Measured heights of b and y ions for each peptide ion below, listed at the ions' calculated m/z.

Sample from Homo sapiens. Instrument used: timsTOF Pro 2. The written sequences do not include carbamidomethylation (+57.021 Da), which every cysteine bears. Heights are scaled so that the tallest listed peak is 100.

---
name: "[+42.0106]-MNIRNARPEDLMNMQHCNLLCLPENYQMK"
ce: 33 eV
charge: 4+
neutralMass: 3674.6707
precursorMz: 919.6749
peak_list:
  406.2119: 7  # y3
  620.2986: 100  # b10^2
  909.4135: 91  # y7
  910.4180: 72  # y14^2
  974.4473: 24  # y15^2
  997.4613: 82  # b16^2
  1022.4976: 67  # y8
  1182.5282: 43  # y9

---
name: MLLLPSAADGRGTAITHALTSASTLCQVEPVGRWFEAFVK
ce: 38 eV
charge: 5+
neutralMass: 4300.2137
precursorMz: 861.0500
peak_list:
  245.1318: 54  # b2
  358.2159: 100  # b3
  464.2867: 59  # y4
  471.3000: 35  # b4
  568.3527: 49  # b5
  782.4196: 59  # y13^2
  846.4489: 38  # y14^2
  912.4859: 28  # b9
  969.5074: 58  # b10
  983.0062: 51  # y16^2
  1033.5300: 49  # y17^2
  1077.0460: 45  # y18^2
  1082.5781: 83  # y8
  1118.5913: 52  # b23^2
  1156.0806: 17  # y20^2
  1206.6045: 54  # y21^2
  1335.7208: 19  # y11
  1354.7147: 30  # b14
  1367.1945: 37  # y24^2

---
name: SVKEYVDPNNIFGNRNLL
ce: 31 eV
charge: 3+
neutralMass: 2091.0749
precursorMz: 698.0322
peak_list:
  315.2027: 46  # b3
  417.2350: 30  # y7^2
  444.2453: 4  # b4
  473.7771: 63  # y8^2
  515.3300: 34  # y4
  516.7535: 14  # b9^2
  573.7749: 80  # b10^2
  607.3086: 33  # b5
  629.3729: 31  # y5
  630.3170: 87  # b11^2
  636.3464: 45  # y11^2
  686.3944: 64  # y6
  693.8599: 37  # y12^2
  706.3770: 26  # b6
  821.4039: 42  # b7
  833.4628: 100  # y7
  867.4339: 58  # b15^2
  889.4470: 29  # y15^2
  918.4567: 29  # b8
  924.4554: 40  # b16^2
  946.5469: 21  # y8
  953.4945: 53  # y16^2
  980.9974: 50  # b17^2
  1032.4996: 33  # b9
  1060.5898: 49  # y9
  1146.5426: 24  # b10
  1259.6266: 8  # b11

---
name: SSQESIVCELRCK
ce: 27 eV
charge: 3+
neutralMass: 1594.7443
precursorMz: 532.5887
peak_list:
  307.1435: 33  # y2
  432.1725: 29  # b4
  433.2046: 9  # y6^2
  463.2446: 23  # y3
  482.7388: 100  # y7^2
  539.2808: 47  # y8^2
  576.3286: 32  # y4
  582.7968: 32  # y9^2
  647.3181: 31  # y10^2
  705.3712: 3  # y5
  711.3474: 50  # y11^2
  754.8634: 43  # y12^2
  865.4019: 42  # y6
  964.4703: 24  # y7
  1164.5864: 16  # y9
  1293.6290: 3  # y10

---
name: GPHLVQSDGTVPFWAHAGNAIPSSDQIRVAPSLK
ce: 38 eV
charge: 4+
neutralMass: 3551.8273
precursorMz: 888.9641
peak_list:
  292.1404: 84  # b3
  504.2929: 48  # b5
  614.3872: 7  # y6
  632.3515: 49  # b6
  699.3910: 73  # y13^2
  834.4105: 58  # b8
  865.4259: 100  # b16^2
  891.4319: 40  # b9
  981.0318: 76  # y19^2
  1091.5480: 63  # b11
  1592.7856: 7  # b15

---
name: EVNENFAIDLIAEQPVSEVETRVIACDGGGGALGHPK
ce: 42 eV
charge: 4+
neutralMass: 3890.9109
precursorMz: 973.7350
peak_list:
  397.2194: 61  # y9^2
  472.2038: 31  # b4
  563.2589: 50  # y12^2
  622.3671: 29  # y6
  733.3151: 40  # b6
  804.3522: 19  # b7
  850.4530: 19  # y10
  917.4363: 43  # b8
  947.4836: 30  # y19^2
  965.4799: 34  # y11
  1032.4633: 16  # b9
  1055.5209: 36  # y21^2
  1105.0552: 34  # y22^2
  1125.5106: 25  # y12
  1145.5474: 22  # b10
  1153.5815: 100  # y23^2
  1196.5477: 43  # y13
  1217.6108: 15  # y24^2
  1258.6313: 22  # b11
  1282.1321: 4  # y25^2
  1309.6317: 22  # y14
  1374.1927: 56  # y27^2
  1458.7111: 33  # b13
  1488.2482: 36  # y29^2

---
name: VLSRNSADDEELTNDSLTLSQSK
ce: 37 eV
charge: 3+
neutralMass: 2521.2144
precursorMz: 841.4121
peak_list:
  562.3195: 57  # y5
  608.7756: 89  # b11^2
  653.8461: 67  # y12^2
  663.3672: 69  # y6
  665.3177: 46  # b12^2
  776.4512: 51  # y7
  830.3765: 57  # b15^2
  840.4022: 50  # y15^2
  843.4319: 53  # b8
  863.4833: 36  # y8
  930.4345: 59  # b17^2
  958.4589: 39  # b9
  976.9502: 100  # y18^2
  978.5102: 27  # y9
  980.9584: 55  # b18^2
  1087.5015: 48  # b10
  1092.5531: 46  # y10
  1188.5616: 20  # b22^2
  1193.6008: 66  # y11
  1216.5441: 52  # b11
  1430.6758: 18  # b13

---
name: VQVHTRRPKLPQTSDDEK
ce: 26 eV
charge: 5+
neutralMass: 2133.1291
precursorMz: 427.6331
peak_list:
  297.1243: 5  # y5^2
  391.1823: 70  # y3
  506.2093: 74  # y4
  551.8333: 54  # b9^2
  565.3093: 82  # b5
  593.2413: 100  # y5
  608.3753: 67  # b10^2
  694.2890: 65  # y6
  720.9310: 80  # b12^2
  721.4104: 73  # b6